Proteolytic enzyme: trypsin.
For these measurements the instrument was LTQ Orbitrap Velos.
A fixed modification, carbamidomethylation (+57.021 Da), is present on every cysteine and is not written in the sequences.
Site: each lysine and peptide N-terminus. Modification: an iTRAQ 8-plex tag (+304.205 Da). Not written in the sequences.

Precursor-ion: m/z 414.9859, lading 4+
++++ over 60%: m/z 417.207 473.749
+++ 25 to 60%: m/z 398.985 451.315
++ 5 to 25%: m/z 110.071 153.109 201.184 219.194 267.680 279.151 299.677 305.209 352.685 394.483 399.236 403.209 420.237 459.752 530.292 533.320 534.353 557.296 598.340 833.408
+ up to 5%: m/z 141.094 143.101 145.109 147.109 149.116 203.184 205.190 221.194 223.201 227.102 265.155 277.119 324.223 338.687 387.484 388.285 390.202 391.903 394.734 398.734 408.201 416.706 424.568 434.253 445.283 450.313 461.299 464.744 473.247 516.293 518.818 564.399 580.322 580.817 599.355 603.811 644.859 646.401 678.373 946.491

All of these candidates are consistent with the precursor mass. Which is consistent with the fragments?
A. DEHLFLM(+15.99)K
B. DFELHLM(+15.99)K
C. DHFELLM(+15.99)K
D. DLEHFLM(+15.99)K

(C)
Number of matched b and y ions: 7 for A, 7 for B, 12 for C and 8 for D.

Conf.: 99%
Fragment matches: H immonium at 110.071; y2-64(2+) at 267.680; internal FE at 277.119; b2(2+) at 279.151; y2(2+) at 299.677; tag ion at 305.209; b3(2+) at 352.685; internal FEL at 390.202; prec-64(4+) at 398.985; prec-64(4+) isotope at 399.236; b4-18(2+) at 408.201; b4(2+) at 417.207; b1 at 420.237; y1 at 451.315; b5-18(2+) at 464.744; b5(2+) at 473.749; b6(2+) at 530.292; y2-64 at 534.353; b2 at 557.296; b7(2+) at 603.811; b4 at 833.408; b5 at 946.491